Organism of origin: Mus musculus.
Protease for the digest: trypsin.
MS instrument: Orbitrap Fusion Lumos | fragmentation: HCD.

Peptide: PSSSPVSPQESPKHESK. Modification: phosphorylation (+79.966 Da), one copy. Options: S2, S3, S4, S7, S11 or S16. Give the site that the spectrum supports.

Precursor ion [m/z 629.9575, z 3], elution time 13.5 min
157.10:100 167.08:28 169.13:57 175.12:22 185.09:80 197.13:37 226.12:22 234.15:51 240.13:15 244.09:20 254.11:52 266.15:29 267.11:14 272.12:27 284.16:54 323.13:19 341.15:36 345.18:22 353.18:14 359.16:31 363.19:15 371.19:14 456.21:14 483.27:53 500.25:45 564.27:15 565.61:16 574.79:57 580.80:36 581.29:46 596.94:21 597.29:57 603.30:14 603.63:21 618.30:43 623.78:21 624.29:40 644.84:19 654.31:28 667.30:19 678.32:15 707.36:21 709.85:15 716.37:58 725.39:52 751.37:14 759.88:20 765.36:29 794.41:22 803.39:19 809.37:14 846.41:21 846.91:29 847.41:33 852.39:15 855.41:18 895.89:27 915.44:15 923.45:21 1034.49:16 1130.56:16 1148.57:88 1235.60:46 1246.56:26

Judged by y(10)++ at 623.78 and y(10) at 1246.56, the fit is to S11 and not to S7. The observation of y(2) at 234.15, y(4) at 500.25 and y(6) at 725.39 is consistent with S11 and inconsistent with S16. Take b(4) at 359.16, y(13)++ at 765.36 and y(10) at 1246.56: this evidence fits S11 and not S4. The modification is placed on S11, which gives PSSSPVSPQES[Phospho]PKHESK.

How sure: 0.99
Peaks accounted for:
* 234.15 = y(2)
* 363.19 = y(3)
* 500.25 = y(4)
* 725.39 = y(6)
* 1246.56 = y(10)
* 623.78 = y(10)++
* 667.30 = y(11)++
* 765.36 = y(13)++
* 852.39 = y(15)++
* 895.89 = y(16)++
* 185.09 = b(2)
* 272.12 = b(3)
* 359.16 = b(4)
* 456.21 = b(5)
* 345.18 = y(3)-H2O
* 794.41 = y(7)-H3PO4
* 923.45 = y(8)-H3PO4
* 1148.57 = y(10)-H3PO4
* 574.79 = y(10)-H3PO4++
* 1235.60 = y(11)-H3PO4
* 618.30 = y(11)-H3PO4++
* 716.37 = y(13)-H3PO4++
* 759.88 = y(14)-H3PO4++
* 803.39 = y(15)-H3PO4++
* 846.91 = y(16)-H3PO4++
* 167.08 = b(2)-H2O
* 254.11 = b(3)-H2O
* 341.15 = b(4)-H2O
* 157.10 = a(2)
* 597.29 = p-H3PO4+++
* 624.29 = p-NH3+++
* 169.13 = int(PV-CO)
* 197.13 = int(PV)
* 226.12 = int(PQ)
* 266.15 = int(SPV-H2O)
* 267.11 = int(HE)
* 284.16 = int(SPV)
* 371.19 = int(SSPV)
* 847.41 = y(16)-H3PO4++ isotope